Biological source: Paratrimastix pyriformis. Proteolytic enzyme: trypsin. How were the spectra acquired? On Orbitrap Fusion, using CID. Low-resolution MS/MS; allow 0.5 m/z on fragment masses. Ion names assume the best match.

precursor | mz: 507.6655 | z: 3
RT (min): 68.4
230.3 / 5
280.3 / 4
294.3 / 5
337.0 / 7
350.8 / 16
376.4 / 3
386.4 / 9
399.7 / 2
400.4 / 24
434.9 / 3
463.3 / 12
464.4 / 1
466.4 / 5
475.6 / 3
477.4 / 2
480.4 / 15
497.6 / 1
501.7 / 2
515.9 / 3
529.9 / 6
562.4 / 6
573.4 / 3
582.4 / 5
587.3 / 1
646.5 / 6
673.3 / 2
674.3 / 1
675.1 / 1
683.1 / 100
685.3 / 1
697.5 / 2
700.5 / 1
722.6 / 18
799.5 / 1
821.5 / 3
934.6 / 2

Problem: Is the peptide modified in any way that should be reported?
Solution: Yes, the peptide bears a TMT 6/10/11-plex tag on the N-terminus, a TMT 6/10/11-plex tag on K1, carbamidomethylation on C4 and a TMT 6/10/11-plex tag on K7.

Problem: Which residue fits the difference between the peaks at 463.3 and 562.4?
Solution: The residue mass of valine (V) is 99.1, which matches the gap of 99.1.

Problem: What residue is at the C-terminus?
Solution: Residue: lysine (K).

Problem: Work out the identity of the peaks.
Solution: y1 at 376.4 | y2 at 463.3 | y3 at 562.4 | y4 at 722.6 | y5 at 821.5 | y6 at 934.6 | b1 2+ at 294.3 | b2 2+ at 350.8 | b3 2+ at 400.4 | b4 2+ at 480.4 | b5 2+ at 529.9 | b6 2+ at 573.4 | y2 13C at 464.4

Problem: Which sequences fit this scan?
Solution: (tmt)-K(tmt)LVC(cam)VSK(tmt), confident, 99%

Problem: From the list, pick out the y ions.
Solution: y1, y2, y3, y4, y5 and y6.

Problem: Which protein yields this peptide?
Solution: Heat shock cognate protein 80 (PAPYR_10230, A0ABQ8UAM0), residues 517 to 523; number of other genes with the same peptide: 1.